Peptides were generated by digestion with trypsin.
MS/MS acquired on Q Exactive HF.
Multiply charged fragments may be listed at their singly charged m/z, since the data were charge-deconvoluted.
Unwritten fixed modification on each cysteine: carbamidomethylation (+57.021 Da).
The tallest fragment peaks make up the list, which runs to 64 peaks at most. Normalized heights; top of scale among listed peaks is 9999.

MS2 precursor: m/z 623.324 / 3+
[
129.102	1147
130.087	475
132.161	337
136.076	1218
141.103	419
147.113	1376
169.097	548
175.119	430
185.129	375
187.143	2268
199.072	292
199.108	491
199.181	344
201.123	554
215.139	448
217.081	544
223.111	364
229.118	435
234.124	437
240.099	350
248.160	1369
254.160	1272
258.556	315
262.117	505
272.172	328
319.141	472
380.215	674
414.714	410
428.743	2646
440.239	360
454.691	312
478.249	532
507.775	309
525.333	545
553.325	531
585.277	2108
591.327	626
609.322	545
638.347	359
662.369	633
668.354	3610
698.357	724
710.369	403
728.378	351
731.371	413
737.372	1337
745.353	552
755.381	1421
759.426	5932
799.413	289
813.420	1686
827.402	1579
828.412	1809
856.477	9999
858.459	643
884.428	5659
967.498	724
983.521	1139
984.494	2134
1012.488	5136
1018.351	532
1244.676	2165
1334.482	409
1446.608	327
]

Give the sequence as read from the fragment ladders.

Given a precursor m/z of 623.324 and a charge of 3+, the neutral mass equals 1866.950 Da.

The y ions, taken from the C-terminus, build up from water plus a proton (19.018):
y1 147.113: +128.095 = K
y2 248.160: +101.047 = T
y4 478.249: +230.089 = a gap that could be E + T, or M + V
y5 591.327: +113.078 = L/I
y6 662.369: +71.042 = A
y7 759.426: +97.057 = P
y8 856.477: +97.051 = P
From the last y ion to the intact peptide (MH+): 1011.48 = a stretch of undetermined residues

The b series goes from the N-terminus, and its starting value is a proton (1.007):
b2 254.160: +253.153 = a gap that could be P + R
b3 440.239: +186.079 = W
b4 553.325: +113.086 = L/I
b5 668.354: +115.029 = D
b6 755.381: +87.027 = S
b7 884.428: +129.047 = E
b8 1012.488: +128.060 = Q

From these steps alone: [gap 253.153]WLDSEQPPAL[gap 230.089]TK. Leu and Ile weigh the same, so both are written L.

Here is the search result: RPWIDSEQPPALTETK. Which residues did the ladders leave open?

Gap 253.153 -> RP (253.154)
Gap 230.089 -> TE (230.090)
Whole peptide: calculated 1866.948 Da, measured 1866.950.

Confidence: confident
Peak identities: {"y1": 147.113, "y2": 248.160, "y4": 478.249, "y5": 591.327, "y6": 662.369, "y7": 759.426, "y7 2+": 380.215, "y8": 856.477, "y8 2+": 428.743, "b2": 254.160, "b3": 440.239, "b4": 553.325, "b5": 668.354, "b6": 755.381, "b7": 884.428, "b8": 1012.488, "y1-H2O": 129.102, "y1-NH3": 130.087, "y9-NH3": 967.498, "b6-H2O": 737.372, "a8": 984.494, "internal PA-CO": 141.103, "internal PA": 169.097, "internal AL": 185.129, "internal LT-CO": 187.143, "internal SE-H2O": 199.072, "internal ID-CO": 201.123, "internal LT": 215.139, "internal SE": 217.081, "internal ID": 229.118, "internal PPALTE": 609.322}